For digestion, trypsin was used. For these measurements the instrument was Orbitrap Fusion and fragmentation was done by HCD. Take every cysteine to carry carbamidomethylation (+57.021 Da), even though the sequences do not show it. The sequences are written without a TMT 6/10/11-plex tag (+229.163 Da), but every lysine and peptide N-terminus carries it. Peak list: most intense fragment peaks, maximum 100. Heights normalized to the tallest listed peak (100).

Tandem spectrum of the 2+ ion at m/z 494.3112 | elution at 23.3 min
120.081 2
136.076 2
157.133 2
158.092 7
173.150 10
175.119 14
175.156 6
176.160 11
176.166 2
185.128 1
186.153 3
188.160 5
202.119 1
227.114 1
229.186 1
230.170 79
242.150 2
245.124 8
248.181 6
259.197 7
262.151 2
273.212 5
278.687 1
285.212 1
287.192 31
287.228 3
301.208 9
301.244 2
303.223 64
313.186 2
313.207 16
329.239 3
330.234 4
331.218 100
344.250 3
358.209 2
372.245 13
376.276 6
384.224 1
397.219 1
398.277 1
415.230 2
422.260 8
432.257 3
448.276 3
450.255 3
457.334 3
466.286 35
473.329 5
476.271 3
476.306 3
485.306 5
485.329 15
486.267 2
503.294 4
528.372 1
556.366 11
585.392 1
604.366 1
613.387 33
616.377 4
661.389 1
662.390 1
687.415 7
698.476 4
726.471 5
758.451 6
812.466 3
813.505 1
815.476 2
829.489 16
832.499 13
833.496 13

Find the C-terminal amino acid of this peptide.
R, arginine.

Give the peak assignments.
158.092 (y1-NH3), 175.119 (y1), 230.170 (whole tag), 242.150 (internal-LAG), 245.124 (y2-NH3), 262.151 (y2), 273.212 (a1), 301.208 (b1), 313.186 (internal-ALAG), 344.250 (a2), 358.209 (y3-NH3), 372.245 (b2), 415.230 (y4-NH3), 432.257 (y4), 457.334 (a3), 485.306 (precursor-H2O 2+), 485.329 (b3), 486.267 (y5-NH3), 503.294 (y5), 528.372 (a4), 556.366 (b4), 585.392 (a5), 613.387 (b5), 616.377 (y6), 687.415 (y7), 698.476 (a6), 726.471 (b6), 813.505 (b7)

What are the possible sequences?
AALAGLSR (confidence 0.99)

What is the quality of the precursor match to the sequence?
The calculated m/z is 494.3111, so the error is +0.3 ppm.

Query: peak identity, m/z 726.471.
At m/z 726.471: b6, corresponding to the first 6 residues (AALAGL), charge 1+.

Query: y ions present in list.
y1, y2, y4, y5, y6 and y7.

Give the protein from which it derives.
DNA-binding protein SMUBP-2 (Ighmbp2, Q9EQN5), residues 412 to 419.